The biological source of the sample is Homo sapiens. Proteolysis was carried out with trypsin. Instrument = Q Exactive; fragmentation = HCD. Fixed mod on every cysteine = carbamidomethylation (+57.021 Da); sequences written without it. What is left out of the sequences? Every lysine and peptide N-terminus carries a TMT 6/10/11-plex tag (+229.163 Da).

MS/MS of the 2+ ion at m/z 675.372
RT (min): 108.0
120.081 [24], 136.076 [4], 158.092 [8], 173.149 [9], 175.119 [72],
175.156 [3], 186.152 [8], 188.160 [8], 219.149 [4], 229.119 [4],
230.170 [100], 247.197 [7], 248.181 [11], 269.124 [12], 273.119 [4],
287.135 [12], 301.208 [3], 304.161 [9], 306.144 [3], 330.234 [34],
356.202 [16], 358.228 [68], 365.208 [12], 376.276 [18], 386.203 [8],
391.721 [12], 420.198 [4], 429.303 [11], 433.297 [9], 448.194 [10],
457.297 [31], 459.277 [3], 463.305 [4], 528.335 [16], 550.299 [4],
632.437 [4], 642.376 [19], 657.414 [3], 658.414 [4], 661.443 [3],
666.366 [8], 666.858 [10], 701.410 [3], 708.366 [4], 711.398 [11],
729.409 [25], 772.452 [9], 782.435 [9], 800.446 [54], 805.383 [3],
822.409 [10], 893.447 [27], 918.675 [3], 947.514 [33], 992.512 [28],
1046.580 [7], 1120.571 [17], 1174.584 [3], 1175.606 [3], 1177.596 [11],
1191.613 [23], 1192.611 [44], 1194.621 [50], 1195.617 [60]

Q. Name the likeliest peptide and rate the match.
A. QVANSAFVER
Assignment confidence: near certain

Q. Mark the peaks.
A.
230.170,tag ion
175.119,y1
358.228,b1
800.446,b6
330.234,a1
947.514,b7
457.297,b2
992.512,y9
893.447,y8
729.409,b5
120.081,Imm-F
642.376,b4
528.335,b3
287.135,y2-NH3
429.303,a2
711.398,b5-H2O
822.409,y7
666.858,precursor-NH3²⁺
304.161,y2
782.435,b6-H2O
772.452,a6
666.366,precursor-H2O²⁺
158.092,y1-NH3
386.203,y3-NH3
1046.580,b8
550.299,y4
273.119,int ANS
229.119,int VE
708.366,y6
805.383,y7-NH3
701.410,a5
306.144,int SAF

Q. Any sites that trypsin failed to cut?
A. Zero missed sites.

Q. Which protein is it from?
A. Heat shock protein HSP 90-alpha (HSP90AA1, P07900), residues 501 to 510 (not unique: other genes encoding it, 2).